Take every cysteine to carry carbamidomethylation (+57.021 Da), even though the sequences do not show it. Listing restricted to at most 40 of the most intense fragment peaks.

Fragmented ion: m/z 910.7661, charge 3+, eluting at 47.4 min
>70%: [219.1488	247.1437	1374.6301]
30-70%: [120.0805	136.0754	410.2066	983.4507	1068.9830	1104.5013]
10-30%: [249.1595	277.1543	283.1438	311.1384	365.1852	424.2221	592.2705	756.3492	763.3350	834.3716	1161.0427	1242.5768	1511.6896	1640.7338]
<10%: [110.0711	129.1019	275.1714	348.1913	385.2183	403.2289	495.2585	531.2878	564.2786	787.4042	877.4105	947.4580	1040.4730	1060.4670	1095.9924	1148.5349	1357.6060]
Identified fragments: 275.1714: y(2) +QK, 403.2289: y(3) +Q, 531.2878: y(4) +Q, 787.4042: y(6) +QQ, 1148.5349: y(9) +TMQ[+0.9840], 1374.6301: y(11) +PE, 1511.6896: y(12) +H, 756.3492: y(12)++, 1640.7338: y(13) +E, 877.4105: y(14)++ +I, 983.4507: y(16)++ +PD, 1040.4730: y(17)++ +N, 1068.9830: y(18)++ +G, 1104.5013: y(19)++ +A, 1161.0427: y(20)++ +L, 1242.5768: y(21)++ +Y, 247.1437: b(2) +VF, 410.2066: b(3) +Y, 129.1019: y(1)-H2O, 385.2183: y(3)-H2O, 1357.6060: y(11)-NH3, 1060.4670: y(18)-NH3++, 1095.9924: y(19)-NH3++, 219.1488: a(2), 249.1595: int YL-CO, 277.1543: int YL, 283.1438: int FY-CO, 311.1384: int FY, 348.1913: int YLA, 424.2221: int FYL, 495.2585: int FYLA, 592.2705: int PDIEH, 110.0711: immonium H, 120.0805: immonium F, 136.0754: immonium Y
Top candidate: VFYLAGNPDIEHPETMQ[+0.9840]QQQQQK, fairly high
Elemental formula: C119H180N32O40S
Theoretical neutral mass: 2729.2755 Da
Explained intensity: 95%
Bond coverage: 15 of 22
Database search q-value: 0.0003
Precursor neutral mass: 2729.276 Da
Order taken from the database: V1-F2, P8-D9, P13-E14, T15-Q17, Q22-K23

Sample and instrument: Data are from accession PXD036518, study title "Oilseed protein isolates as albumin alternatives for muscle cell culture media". Recorded for this sample: organism: Glycine max; material: soybean protein isolate; extract: alkaline extraction, acid precipitation, soluble at pH 7.2, ultrafiltration 3 kDa. Enzymatic digestion was performed using trypsin. Recorded with HCD fragmentation (instrument: Orbitrap Exploris 480).